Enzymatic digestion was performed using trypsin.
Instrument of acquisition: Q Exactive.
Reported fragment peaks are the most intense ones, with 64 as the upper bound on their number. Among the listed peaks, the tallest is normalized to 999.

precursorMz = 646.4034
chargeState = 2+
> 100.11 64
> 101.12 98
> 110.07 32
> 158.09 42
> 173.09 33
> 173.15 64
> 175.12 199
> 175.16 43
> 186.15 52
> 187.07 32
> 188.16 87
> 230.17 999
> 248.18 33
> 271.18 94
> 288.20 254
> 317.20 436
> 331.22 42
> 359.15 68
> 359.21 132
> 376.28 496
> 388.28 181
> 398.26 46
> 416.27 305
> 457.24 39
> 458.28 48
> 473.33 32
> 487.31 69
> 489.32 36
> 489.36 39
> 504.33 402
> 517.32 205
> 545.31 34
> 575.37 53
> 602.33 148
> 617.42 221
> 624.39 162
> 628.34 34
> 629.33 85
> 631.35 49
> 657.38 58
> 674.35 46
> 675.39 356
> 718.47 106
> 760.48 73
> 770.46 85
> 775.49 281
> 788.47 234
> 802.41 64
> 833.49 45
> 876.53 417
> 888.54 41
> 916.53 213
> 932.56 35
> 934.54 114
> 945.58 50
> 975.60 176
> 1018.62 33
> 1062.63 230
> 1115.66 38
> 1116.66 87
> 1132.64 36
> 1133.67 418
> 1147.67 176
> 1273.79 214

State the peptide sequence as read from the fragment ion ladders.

A precursor at m/z 646.4034 with charge 2+ means a neutral mass of 1290.792 Da.

y ions: C-terminus first, starting mass water plus a proton (19.018):
y1 376.28: +357.26 = K(+229.16)
y2 504.33: +128.05 = Q
y3 617.42: +113.09 = L/I
y4 718.47: +101.05 = T
y5 775.49: +57.02 = G
y6 876.53: +101.04 = T
y7 975.60: +99.07 = V
What remains between the final y ion and the whole peptide (MH+)? 316.20 = S with the terminal +229.16

For the b series, read from the N-terminus and start from a proton (1.007):
b1 317.20: +316.19 = S with the terminal +229.16
b2 416.27: +99.07 = V
b3 517.32: +101.05 = T
b5 675.39: +158.07 = a gap that may be A + S, or G + T (this step gives no order)
b6 788.47: +113.08 = L/I
b7 916.53: +128.06 = Q
Interval from the last b ion to the full peptide (MH+ less H2O): 357.26 = K(+229.16)

Result: [+229.1629]-SVTGTIQK[+229.1629], 1290.791 Da (calculated). The masses do not tell L from I, so that choice is not read from the ladders.

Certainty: firm, 99%
Peaks accounted for: 376.28 y(1), 504.33 y(2), 617.42 y(3), 718.47 y(4), 775.49 y(5), 876.53 y(6), 975.60 y(7), 317.20 b(1), 416.27 b(2), 517.32 b(3), 675.39 b(5), 788.47 b(6), 916.53 b(7), 487.31 y(2)-NH3, 398.26 b(2)-H2O, 657.38 b(5)-H2O, 770.46 b(6)-H2O, 388.28 a(2), 489.32 a(3), 760.48 a(6), 888.54 a(7), 230.17 cleaved tag